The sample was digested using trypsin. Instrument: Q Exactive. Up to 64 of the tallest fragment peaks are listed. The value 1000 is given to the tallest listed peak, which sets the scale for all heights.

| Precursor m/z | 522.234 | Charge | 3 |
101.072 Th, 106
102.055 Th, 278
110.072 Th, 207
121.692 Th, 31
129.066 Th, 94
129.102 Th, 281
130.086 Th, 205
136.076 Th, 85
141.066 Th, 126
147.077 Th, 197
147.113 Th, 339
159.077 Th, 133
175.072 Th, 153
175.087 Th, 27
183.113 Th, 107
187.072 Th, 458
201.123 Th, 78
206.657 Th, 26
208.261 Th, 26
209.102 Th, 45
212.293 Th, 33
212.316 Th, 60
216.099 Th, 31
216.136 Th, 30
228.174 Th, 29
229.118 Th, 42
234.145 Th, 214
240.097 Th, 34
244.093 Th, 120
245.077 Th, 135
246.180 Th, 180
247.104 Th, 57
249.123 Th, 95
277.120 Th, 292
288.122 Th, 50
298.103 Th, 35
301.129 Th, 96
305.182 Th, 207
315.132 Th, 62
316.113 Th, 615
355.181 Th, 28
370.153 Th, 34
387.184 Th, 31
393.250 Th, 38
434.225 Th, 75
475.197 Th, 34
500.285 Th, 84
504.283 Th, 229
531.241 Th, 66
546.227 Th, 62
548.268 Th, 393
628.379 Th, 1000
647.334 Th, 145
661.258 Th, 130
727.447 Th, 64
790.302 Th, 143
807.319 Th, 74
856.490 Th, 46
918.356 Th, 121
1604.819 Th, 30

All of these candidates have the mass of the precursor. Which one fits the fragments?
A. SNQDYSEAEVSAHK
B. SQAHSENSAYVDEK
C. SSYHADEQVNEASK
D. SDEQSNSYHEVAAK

C
The b and y ion matches total 1 for A, 2 for B, 12 for C and 1 for D.

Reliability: confident
Annotated peaks: Imm-Q at 101.072; Imm-E at 102.055; Imm-H at 110.072; y1-H2O at 129.102; y1-NH3 at 130.086; Imm-Y at 136.076; a2 at 147.077; y1 at 147.113; b2 at 175.072; y4-NH3(2+) at 209.102; y2-H2O at 216.136; y2 at 234.145; internal-EAS at 288.122; internal-ADE-H2O at 298.103; y3 at 305.182; internal-NEA at 315.132; internal-ADE at 316.113; y4 at 434.225; b4 at 475.197; y5-NH3 at 531.241; b5 at 546.227; y5 at 548.268; y6 at 647.334; b6 at 661.258; b7 at 790.302; b8 at 918.356